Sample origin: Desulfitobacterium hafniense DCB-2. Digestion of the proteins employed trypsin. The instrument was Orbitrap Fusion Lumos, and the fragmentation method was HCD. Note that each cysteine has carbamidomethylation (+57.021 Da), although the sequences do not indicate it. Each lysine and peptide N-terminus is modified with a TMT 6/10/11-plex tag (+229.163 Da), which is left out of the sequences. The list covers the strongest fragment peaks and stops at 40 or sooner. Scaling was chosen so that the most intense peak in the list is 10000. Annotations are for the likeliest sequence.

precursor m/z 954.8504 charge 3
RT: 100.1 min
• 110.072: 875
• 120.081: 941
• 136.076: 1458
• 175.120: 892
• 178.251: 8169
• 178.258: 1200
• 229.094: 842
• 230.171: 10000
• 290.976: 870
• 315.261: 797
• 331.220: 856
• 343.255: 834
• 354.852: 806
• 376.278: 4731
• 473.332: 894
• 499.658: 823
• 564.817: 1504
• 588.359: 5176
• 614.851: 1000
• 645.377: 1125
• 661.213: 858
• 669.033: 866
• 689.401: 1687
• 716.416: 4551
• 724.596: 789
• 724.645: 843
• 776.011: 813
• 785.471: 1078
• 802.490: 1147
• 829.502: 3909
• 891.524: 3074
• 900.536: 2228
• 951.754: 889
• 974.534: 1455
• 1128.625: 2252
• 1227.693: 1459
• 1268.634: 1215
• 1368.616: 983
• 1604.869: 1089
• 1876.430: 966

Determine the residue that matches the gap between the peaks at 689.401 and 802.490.
Taking the difference yields 113.089, in agreement with leucine or isoleucine (L/I), residue mass 113.084.

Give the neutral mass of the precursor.
First m/z − 1.00728, then × 3: 2861.529 Da.

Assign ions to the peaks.
120.081 = imm F, 229.094 = internal-NN, 230.171 = tag ion, 315.261 = a1+, 343.255 = b1+, 376.278 = y1+, 588.359 = y3+, 645.377 = b4+, 689.401 = y4+, 716.416 = b5+, 785.471 = y5-NH3+, 802.490 = y5+, 829.502 = b6+, 900.536 = b7+, 974.534 = y7+, 1128.625 = b9+, 1227.693 = b10+

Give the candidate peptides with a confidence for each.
{"ITNSALANNVEFQTGVGDITPDK": 0.99}

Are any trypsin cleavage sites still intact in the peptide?
The peptide contains none.

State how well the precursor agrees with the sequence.
With a calculated m/z of 954.8465, the error comes to +4.1 ppm.